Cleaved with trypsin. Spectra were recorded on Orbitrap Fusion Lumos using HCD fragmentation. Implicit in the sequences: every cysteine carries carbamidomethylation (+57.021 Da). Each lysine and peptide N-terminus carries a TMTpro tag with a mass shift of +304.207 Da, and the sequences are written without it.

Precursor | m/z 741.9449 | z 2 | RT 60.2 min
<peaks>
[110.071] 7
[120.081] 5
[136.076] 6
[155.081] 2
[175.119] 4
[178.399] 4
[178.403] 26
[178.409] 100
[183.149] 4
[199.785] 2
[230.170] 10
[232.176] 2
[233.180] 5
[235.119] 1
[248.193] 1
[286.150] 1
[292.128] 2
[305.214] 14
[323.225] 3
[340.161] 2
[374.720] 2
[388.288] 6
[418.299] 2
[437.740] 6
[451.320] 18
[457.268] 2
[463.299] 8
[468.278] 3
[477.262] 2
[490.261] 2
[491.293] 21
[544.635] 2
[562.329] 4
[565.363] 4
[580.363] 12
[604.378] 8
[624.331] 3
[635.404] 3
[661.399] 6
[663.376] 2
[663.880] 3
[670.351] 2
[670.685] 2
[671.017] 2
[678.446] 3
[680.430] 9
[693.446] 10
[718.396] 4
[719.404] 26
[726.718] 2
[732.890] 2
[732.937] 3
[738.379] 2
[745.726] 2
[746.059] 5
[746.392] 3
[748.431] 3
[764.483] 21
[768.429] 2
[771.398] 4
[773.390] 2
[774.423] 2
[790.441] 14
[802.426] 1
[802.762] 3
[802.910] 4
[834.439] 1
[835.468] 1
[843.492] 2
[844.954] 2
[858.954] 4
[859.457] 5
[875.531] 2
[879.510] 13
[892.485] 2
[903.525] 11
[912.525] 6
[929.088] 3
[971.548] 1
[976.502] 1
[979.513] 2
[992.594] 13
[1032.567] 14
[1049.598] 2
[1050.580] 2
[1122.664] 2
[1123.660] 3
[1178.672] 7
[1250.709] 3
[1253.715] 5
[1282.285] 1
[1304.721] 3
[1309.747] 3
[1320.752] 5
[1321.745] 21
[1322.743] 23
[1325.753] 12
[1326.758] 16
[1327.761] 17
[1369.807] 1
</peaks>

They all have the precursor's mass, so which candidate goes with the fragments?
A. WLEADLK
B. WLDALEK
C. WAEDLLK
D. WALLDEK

WLDALEK, choice B. How many b and y ions does each candidate match? 6 for A, 12 for B, 5 for C and 7 for D.

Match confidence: secure, 99%
Peaks accounted for:
m/z 305.214: whole tag
m/z 451.320: y1
m/z 463.299: a1
m/z 491.293: b1
m/z 580.363: y2
m/z 604.378: b2
m/z 693.446: y3
m/z 719.404: b3
m/z 732.937: precursor-H2O 2+
m/z 764.483: y4
m/z 790.441: b4
m/z 875.531: a5
m/z 879.510: y5
m/z 903.525: b5
m/z 992.594: y6
m/z 1032.567: b6